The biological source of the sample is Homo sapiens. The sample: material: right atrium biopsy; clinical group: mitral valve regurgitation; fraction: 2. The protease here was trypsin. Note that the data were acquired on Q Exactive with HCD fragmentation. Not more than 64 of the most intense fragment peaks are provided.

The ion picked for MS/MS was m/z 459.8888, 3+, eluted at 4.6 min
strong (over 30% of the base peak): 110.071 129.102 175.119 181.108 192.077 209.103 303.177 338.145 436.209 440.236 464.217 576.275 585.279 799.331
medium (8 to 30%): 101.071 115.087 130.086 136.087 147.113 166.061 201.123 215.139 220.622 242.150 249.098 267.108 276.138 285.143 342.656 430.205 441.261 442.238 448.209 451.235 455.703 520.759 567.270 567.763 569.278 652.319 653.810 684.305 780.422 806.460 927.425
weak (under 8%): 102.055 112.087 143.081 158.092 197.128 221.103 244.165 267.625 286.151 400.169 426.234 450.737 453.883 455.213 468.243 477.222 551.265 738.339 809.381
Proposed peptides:
1) AHELKDDEHQR, probability 99%
Molecular formula: C56H88N20O21 | Error: +0.9 ppm | Share of listed intensity explained: 70% | Cleavages seen: 10 of 10 | Protein match: AFG1-like ATPase (AFG1L, Q8WV93) | Protein's organism: Homo sapiens | Observed mass: 1376.645 Da | Order not shown by the fragments: none
Fragment matches: 175.119 y1, 303.177 y2, 440.236 y3, 220.622 y3++, 569.278 y4, 285.143 y4++, 684.305 y5, 342.656 y5++, 799.331 y6, 400.169 y6++, 927.425 y7, 464.217 y7++, 520.759 y8++, 585.279 y9++, 653.810 y10++, 436.209 y10+++, 209.103 b2, 338.145 b3, 809.381 b7, 158.092 y1-NH3, 286.151 y2-NH3, 551.265 y4-H2O, 276.138 y4-H2O++, 455.213 y7-H2O++, 455.703 y7-NH3++, 576.275 y9-H2O++, 181.108 a2, 453.883 prec-H2O+++, 249.098 int(HE-H2O), 267.108 int(HE), 101.071 imm(Q), 102.055 imm(E), 110.071 imm(H), 112.087 imm(R-NH3)